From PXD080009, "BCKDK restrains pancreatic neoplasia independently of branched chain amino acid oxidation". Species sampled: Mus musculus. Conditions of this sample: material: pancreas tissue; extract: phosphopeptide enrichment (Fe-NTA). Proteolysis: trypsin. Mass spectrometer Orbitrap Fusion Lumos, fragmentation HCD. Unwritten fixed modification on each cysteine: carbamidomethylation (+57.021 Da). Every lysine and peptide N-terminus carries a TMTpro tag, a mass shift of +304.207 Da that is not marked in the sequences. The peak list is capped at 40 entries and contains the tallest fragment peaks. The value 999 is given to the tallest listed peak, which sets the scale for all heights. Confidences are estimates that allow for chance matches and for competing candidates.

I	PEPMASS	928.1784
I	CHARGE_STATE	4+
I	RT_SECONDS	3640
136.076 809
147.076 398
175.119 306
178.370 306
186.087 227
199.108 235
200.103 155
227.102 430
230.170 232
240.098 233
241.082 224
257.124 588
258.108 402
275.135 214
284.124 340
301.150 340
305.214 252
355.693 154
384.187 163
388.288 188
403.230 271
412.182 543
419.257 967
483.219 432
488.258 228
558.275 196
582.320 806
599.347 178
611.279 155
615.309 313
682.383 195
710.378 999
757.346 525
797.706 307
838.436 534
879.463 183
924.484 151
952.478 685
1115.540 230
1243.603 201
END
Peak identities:
136.076	Imm-Y
147.076	y1
186.087	int(GQ)
199.108	int(PE-CO)
200.103	int(QA)
227.102	int(PE)
257.124	y2-H2O
258.108	y2-NH3
275.135	y2
284.124	int(PEG)
305.214	intact tag
412.182	int(PEGQ)
419.257	b1
483.219	int(PEGQA)
582.320	b2
611.279	int(PEGQAQ)
682.383	a3
710.378	b3
757.346	y7
838.436	b4
924.484	a5
952.478	b5
1115.540	b6
1243.603	b7
Shortlist:
1. NYQQNYQNSESGEKNEGSESAPEGQAQQ 90%
Share of listed intensity explained: 73%
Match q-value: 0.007
Protein's organism: Mus musculus
Neutral mass: 3708.684 Da
Specificity: one end was not made by the enzyme
Order not shown by the fragments: N8-A21, P22-A26